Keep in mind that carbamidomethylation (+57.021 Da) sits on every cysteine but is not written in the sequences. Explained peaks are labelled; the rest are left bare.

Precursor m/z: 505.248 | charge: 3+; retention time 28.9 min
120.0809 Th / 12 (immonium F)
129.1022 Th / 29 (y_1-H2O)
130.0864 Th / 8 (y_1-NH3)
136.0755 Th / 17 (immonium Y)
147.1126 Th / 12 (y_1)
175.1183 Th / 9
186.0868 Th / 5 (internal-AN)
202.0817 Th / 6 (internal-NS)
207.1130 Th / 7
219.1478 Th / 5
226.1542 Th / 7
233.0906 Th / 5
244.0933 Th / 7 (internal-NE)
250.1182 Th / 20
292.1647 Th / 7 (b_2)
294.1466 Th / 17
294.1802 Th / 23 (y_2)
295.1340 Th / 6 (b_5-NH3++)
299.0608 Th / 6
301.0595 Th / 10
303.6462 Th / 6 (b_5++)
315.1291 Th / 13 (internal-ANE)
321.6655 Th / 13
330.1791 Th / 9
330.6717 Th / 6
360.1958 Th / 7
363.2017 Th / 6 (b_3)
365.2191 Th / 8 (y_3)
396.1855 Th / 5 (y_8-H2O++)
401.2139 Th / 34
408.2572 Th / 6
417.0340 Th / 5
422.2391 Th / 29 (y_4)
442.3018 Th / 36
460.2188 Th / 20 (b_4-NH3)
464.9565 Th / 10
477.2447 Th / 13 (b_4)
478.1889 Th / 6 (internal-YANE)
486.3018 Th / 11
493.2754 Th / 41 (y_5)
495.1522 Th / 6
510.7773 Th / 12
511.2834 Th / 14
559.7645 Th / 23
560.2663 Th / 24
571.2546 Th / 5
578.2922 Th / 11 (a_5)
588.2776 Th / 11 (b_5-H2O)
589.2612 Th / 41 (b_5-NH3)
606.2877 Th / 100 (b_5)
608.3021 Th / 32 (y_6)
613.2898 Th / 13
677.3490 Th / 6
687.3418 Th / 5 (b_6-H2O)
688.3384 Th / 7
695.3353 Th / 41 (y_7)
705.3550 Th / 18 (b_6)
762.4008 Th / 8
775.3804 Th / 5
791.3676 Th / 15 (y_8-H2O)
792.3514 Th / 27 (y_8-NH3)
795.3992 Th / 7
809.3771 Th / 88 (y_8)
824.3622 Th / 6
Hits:
1. KYANEVNSDAGAFK (confidence 99%)
PTMs: none; Chemical formula: C66H100N18O23; Explained intensity: 65%; Taxon: Homo sapiens; Measured neutral mass: 1512.722 Da; Order taken from the database: K1-Y2

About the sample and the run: Sample: Homo sapiens. Precursor fragmentation: HCD.